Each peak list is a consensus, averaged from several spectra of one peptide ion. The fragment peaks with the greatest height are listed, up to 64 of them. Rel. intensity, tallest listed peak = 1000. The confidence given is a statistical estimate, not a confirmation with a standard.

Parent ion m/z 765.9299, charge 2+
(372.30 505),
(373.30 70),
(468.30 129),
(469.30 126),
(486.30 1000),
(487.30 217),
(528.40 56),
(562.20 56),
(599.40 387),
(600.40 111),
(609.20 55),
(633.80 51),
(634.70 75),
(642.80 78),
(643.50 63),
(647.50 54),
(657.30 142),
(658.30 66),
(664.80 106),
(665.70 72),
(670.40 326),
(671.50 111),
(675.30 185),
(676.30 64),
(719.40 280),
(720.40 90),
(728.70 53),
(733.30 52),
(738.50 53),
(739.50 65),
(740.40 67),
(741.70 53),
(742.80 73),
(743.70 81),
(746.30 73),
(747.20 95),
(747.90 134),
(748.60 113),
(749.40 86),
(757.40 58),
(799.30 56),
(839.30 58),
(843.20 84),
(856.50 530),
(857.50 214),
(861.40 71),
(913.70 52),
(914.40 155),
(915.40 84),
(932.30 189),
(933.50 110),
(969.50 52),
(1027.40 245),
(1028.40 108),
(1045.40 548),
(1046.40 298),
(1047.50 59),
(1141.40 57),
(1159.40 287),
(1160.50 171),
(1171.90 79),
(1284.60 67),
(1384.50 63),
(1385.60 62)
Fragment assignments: 372.30 = y3 | 373.30 = y3 isotope | 468.30 = y4-18 | 486.30 = y4 | 487.30 = y4 isotope | 562.20 = b5 | 599.40 = y5 | 600.40 = y5 isotope | 642.80 = y12^2 | 647.50 = a6 | 657.30 = b6-18 | 658.30 = b6-18 isotope | 670.40 = y6 | 671.50 = y6 isotope | 675.30 = b6 | 676.30 = b6 isotope | 739.50 = y7-18 | 740.40 = y7-17 | 856.50 = y8 | 857.50 = y8 isotope | 861.40 = b8 | 914.40 = b9-18 | 915.40 = b9-18 isotope | 932.30 = b9 | 969.50 = y9 | 1045.40 = b10 | 1046.40 = b10 isotope | 1159.40 = b11 | 1160.50 = b11 isotope | 1284.60 = y12
Proposed peptides:
- FVIDSIVSAINPQK (99%)
Elemental formula: C70H115N17O21 | Explained intensity: 68% | Bonds covered: 7 of 13 | Protein: Ribosomal RNA small subunit methyltransferase A (rsmA, P06992) | Species: Escherichia coli

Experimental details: Sample organism: Escherichia coli. Fragmentation technique: CID. Fragment tolerance: 0.5 m/z.